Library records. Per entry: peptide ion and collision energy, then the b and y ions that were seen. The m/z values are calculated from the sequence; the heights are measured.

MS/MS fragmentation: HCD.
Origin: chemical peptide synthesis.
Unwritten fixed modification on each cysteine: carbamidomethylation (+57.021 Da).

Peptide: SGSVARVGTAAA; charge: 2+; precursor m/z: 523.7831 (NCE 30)
145.0608; 16 (b2)
161.0921; 74 (y2)
232.0928; 33 (b3)
232.1292; 8 (y3)
331.1612; 6 (b4)
402.1983; 5 (b5)
408.2221; 12 (b9^2)
443.7407; 26 (b10^2)
479.2592; 9 (b11^2)
558.2994; 18 (b6)
645.3679; 21 (y7)
657.3679; 18 (b7)
714.3893; 14 (b8)
716.4050; 100 (y8)
815.4370; 47 (b9)
886.4741; 93 (b10)
902.5054; 17 (y10)
957.5112; 17 (b11)

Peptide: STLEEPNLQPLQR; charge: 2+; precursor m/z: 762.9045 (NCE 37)
175.1190; 10 (y1)
189.0870; 10 (b2)
302.1711; 5 (b3)
303.1775; 5 (y2)
416.2616; 2 (y3)
431.2137; 5 (b4)
483.2800; 4 (y8^2)
513.3143; 51 (y4)
641.3729; 12 (y5)
754.4570; 8 (y6)
868.4999; 8 (y7)
965.5527; 100 (y8)
1094.5953; 16 (y9)
1223.6378; 11 (y10)
1336.7219; 2 (y11)

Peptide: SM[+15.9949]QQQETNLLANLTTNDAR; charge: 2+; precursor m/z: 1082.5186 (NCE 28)
175.1190; 10 (y1)
235.0747; 10 (b2)
246.1561; 24 (y2)
361.1830; 12 (y3)
363.1333; 14 (b3)
475.2259; 18 (y4)
491.1919; 20 (b4)
576.2736; 29 (y5)
619.2504; 18 (b5)
677.3213; 53 (y6)
748.2930; 16 (b6)
790.4053; 27 (y7)
849.3407; 8 (b7)
904.4483; 63 (y8)
963.3836; 8 (b8)
965.4849; 8 (y17^2)
975.4854; 100 (y9)
1076.4677; 29 (b9)
1088.5695; 61 (y10)
1189.5518; 14 (b10)
1201.6536; 24 (y11)
1260.5889; 8 (b11)
1315.6964; 24 (y12)
1374.6318; 4 (b12)
1416.7441; 25 (y13)
1487.7158; 6 (b13)
1545.7867; 14 (y14)
1673.8453; 10 (y15)

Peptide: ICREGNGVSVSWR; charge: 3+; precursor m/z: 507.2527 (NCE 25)
175.1190; 3 (y1)
274.1220; 2 (b2)
317.6690; 4 (y5^2)
361.1983; 4 (y2)
365.6687; 3 (b6^2)
394.1794; 11 (b7^2)
430.2231; 15 (b3)
443.7136; 6 (b8^2)
448.2303; 30 (y3)
481.2462; 3 (y9^2)
487.2296; 5 (b9^2)
547.2987; 16 (y4)
623.8180; 6 (y11^2)
634.3307; 100 (y5)
703.8333; 22 (y12^2)
730.3301; 6 (b6)
733.3992; 4 (y6)
787.3516; 29 (b7)
790.4206; 3 (y7)
886.4200; 9 (b8)
973.4520; 2 (b9)

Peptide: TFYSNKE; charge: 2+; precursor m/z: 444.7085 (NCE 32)
249.1234; 42 (b2)
276.1554; 54 (y2)
390.1983; 36 (y3)
477.2303; 61 (y4)
640.2937; 100 (y5)
787.3621; 14 (y6)

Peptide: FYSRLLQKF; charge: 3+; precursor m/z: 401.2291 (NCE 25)
166.0863; 7 (y1)
294.1812; 9 (y2)
311.1390; 3 (b2)
422.2398; 2 (y3)
446.2742; 77 (y7^2)
518.8005; 6 (b8^2)
527.8058; 100 (y8^2)
535.3239; 1 (y4)
780.4403; 2 (b6)
908.4988; 2 (b7)

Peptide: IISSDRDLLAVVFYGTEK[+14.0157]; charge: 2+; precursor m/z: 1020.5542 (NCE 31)
161.1284; 37 (y1)
290.1711; 13 (y2)
448.2402; 39 (y4)
542.8035; 9 (b10^2)
592.3377; 11 (b11^2)
611.3035; 34 (y5)
641.8719; 10 (b12^2)
758.3719; 59 (y6)
762.9247; 100 (y13^2)
787.3945; 28 (b7)
857.4404; 31 (y7)
907.4702; 10 (y16^2)
1027.5459; 27 (y9)
1084.5997; 32 (b10)
1183.6681; 37 (b11)
1253.7140; 13 (y11)
1282.7366; 51 (b12)
1429.8049; 30 (b13)

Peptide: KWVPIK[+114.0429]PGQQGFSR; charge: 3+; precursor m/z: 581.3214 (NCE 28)
175.1190; 3 (y1)
262.1510; 2 (y2)
315.1815; 4 (b2)
409.2194; 1 (y3)
414.2500; 40 (b3)
433.7660; 6 (b6^2)
438.7198; 48 (y8^2)
466.2408; 13 (y4)
511.3027; 3 (b4)
559.7887; 21 (y9^2)
574.8324; 2 (b9^2)
594.2994; 15 (y5)
624.3868; 17 (b5)
638.8617; 2 (b10^2)
664.8571; 63 (y11^2)
714.3913; 15 (y12^2)
722.3580; 6 (y6)
779.3795; 13 (y7)
807.4310; 3 (y13^2)
866.5247; 19 (b6)
876.4323; 100 (y8)
1118.5702; 4 (y9)
1328.7069; 2 (y11)

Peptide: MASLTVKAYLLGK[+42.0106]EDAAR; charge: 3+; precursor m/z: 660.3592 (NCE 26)
175.1190; 9 (y1)
203.0849; 18 (b2)
290.1169; 8 (b3)
394.6985; 7 (y7^2)
432.2201; 8 (y4)
451.2405; 9 (y8^2)
561.2627; 31 (y5)
603.3171; 9 (b6)
688.8802; 10 (y12^2)
731.3682; 24 (y6)
788.3897; 100 (y7)
788.9383; 34 (y14^2)
845.4803; 11 (y15^2)
888.9963; 92 (y16^2)
901.4738; 37 (y8)
924.5149; 37 (y17^2)
965.5125; 18 (b9)
1014.5579; 6 (y9)
1078.5966; 31 (b10)
1248.6583; 7 (y11)

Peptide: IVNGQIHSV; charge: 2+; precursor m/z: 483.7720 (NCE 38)
118.0863; 1 (y1)
205.1183; 6 (y2)
213.1598; 27 (b2)
327.2027; 1 (b3)
342.1772; 100 (y3)
384.2242; 2 (b4)
455.2613; 13 (y4)
512.2827; 3 (b5)
583.3198; 3 (y5)
640.3413; 13 (y6)
754.3842; 28 (y7)
853.4526; 9 (y8)

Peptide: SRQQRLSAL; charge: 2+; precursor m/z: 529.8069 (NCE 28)
132.1019; 37 (y1)
203.1390; 62 (y2)
244.1404; 29 (b2)
290.1711; 21 (y3)
328.6830; 61 (b5^2)
372.1990; 17 (b3)
385.2250; 20 (b6^2)
428.7410; 24 (b7^2)
464.2596; 73 (b8^2)
486.2909; 16 (y8^2)
559.3562; 18 (y5)
656.3587; 8 (b5)
687.4148; 31 (y6)
815.4734; 100 (y7)

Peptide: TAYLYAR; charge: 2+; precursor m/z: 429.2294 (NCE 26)
173.0921; 34 (b2)
175.1190; 5 (y1)
246.1561; 4 (y2)
336.1554; 9 (b3)
343.1870; 5 (y5^2)
409.2194; 40 (y3)
522.3035; 43 (y4)
685.3668; 100 (y5)
756.4039; 12 (y6)

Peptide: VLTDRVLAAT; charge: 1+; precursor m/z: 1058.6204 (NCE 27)
585.3355; 24 (b5)
630.3933; 100 (y6)
684.4039; 9 (b6)
745.4203; 4 (y7)
797.4880; 10 (b7)
846.4680; 4 (y8)
868.5251; 16 (b8)
939.5622; 57 (b9)